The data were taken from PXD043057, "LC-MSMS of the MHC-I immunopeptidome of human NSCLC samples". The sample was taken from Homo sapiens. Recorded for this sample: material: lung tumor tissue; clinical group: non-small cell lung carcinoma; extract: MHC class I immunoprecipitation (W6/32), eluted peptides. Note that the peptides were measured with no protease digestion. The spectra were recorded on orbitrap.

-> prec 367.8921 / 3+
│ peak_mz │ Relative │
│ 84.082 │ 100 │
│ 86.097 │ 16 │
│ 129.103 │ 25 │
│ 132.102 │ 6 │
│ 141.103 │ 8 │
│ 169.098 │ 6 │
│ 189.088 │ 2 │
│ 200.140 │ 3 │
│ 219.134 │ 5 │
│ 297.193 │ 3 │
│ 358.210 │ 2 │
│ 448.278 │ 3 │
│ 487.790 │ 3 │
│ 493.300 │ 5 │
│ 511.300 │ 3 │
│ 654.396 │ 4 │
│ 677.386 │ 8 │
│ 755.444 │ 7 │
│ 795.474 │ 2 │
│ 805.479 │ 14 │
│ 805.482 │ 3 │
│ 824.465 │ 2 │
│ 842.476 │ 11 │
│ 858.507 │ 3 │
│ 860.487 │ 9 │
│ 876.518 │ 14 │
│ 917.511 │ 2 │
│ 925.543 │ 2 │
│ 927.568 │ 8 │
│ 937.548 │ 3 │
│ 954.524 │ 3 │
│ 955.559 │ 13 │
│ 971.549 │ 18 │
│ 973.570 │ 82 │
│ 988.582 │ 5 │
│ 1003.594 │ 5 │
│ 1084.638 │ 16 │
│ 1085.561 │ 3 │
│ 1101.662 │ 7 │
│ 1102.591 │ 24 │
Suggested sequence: KPAKTQKTSL
Assignment confidence: almost certain, 99%
Mods: none; Formula: C48H88N14O15; Monoisotopic mass: 1100.6554 Da; Intensity explained: 61%; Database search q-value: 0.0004; Protein's organism: Homo sapiens; Observed mass: 1100.654 Da; Order not fixed by the main ion series: T5-Q6, K7-T8
Ions assigned: 84.082 is imm(K-NH3), 973.570 is y9, 86.097 is imm(L/I), 805.479 is y7, 876.518 is y8, 955.559 is y9-H2O, 677.386 is y6, 1101.662 is p, 132.102 is y1, 219.134 is y2, 654.396 is b6, 448.278 is y4, 297.193 is b3, 858.507 is y8-H2O, 358.210 is int KTQ